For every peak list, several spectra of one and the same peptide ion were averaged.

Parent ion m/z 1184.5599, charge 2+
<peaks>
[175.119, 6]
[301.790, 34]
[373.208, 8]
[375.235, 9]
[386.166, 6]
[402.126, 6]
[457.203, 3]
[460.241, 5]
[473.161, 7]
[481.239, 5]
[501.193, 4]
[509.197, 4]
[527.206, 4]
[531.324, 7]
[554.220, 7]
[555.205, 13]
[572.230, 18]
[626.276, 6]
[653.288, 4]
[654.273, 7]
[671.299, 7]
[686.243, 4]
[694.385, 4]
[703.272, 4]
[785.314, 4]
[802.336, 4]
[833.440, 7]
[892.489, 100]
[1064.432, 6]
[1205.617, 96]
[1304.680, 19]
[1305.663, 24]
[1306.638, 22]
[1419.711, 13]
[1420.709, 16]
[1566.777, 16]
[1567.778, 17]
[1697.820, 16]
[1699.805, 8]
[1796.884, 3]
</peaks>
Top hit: VADNGDVMFDVPTDPTYGVLSR, high
PTMs: none | Chemical formula: C103H158N26O36S | Explained intensity: 78% | Protein match: Cysteine--tRNA ligase (cysS, P21888) | Residues: 136-157 | Residues whose order the peaks leave open: V1-G5, P12-D14, P15-T16, G18-V19, L20-S21
Labelled peaks:
* 892.489 = y8
* 1205.617 = y11
* 1305.663 = y12 13C
* 1304.680 = y12
* 572.230 = b6
* 1567.778 = y14 13C
* 1697.820 = y15
* 1566.777 = y14
* 1420.709 = y13 13C
* 1419.711 = y13
* 555.205 = b6-NH3
* 375.235 = y3
* 531.324 = y5
* 654.273 = b7-NH3
* 554.220 = b6-H2O
* 671.299 = b7
* 402.126 = internal-DNGD
* 1064.432 = b10
* 386.166 = internal-NGDV
* 175.119 = y1
* 802.336 = b8
* 785.314 = b8-NH3
* 653.288 = b7-H2O
* 694.385 = y6
* 1796.884 = y16
* 457.203 = b5

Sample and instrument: The sample material stems from Escherichia coli. MS2 fragmentation method: HCD.